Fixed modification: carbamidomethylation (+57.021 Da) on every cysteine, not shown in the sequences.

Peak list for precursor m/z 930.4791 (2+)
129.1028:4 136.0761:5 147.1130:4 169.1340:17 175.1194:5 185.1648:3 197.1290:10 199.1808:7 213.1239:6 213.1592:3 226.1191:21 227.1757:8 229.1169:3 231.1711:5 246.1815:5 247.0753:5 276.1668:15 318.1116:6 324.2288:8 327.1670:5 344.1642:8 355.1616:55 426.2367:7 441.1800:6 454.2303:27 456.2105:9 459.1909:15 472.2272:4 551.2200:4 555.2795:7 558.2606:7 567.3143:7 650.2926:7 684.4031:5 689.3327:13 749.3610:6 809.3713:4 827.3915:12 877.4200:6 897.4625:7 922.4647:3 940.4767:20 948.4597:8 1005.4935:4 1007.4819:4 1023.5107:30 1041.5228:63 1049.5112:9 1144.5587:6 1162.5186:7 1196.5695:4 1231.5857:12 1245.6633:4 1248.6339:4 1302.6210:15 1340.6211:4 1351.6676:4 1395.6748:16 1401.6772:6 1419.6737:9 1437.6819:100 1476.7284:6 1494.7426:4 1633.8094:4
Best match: LLPVPGSFTAQVVCDTR [highly likely, 90%]
Molecular formula: C82H134N22O25S
Calculated mass: 1858.9611 Da
Intensity explained: 29%
Bonds covered: 13 of 16
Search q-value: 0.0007
Residues the ladder does not order: G6-S7, C14-D15
Fragment annotation: 1437.6819 [y13] | 276.1668 [y2] | 1419.6737 [y13-H2O] | 1049.5112 [y9] | 227.1757 [b2] | 948.4597 [y8] | 324.2288 [b3] | 650.2926 [y5] | 199.1808 [a2] | 877.4200 [y7] | 749.3610 [y6] | 175.1194 [y1] | 1340.6211 [y12] | 1196.5695 [y10] | 551.2200 [y4] | 1633.8094 [y15]

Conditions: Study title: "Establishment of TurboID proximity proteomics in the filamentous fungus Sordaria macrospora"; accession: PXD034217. Sample: Sordaria macrospora. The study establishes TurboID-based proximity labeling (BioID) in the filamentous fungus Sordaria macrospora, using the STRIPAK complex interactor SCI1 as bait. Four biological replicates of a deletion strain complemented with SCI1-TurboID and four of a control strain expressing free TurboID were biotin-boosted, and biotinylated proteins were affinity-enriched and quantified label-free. Experimental condition: material: mycelium; medium: Sordaria Westergaard's medium with 50 nM biotin and 40 mg/L arginine; time: 4 days growth; treatment: biotin boost 10 µM, 30 min; extract: biotin affinity purification (Strep-Tactin). Digestion was done with trypsin. Spectra were acquired on Q Exactive HF. The software merged each recognised isotope cluster into one peak at charge 1.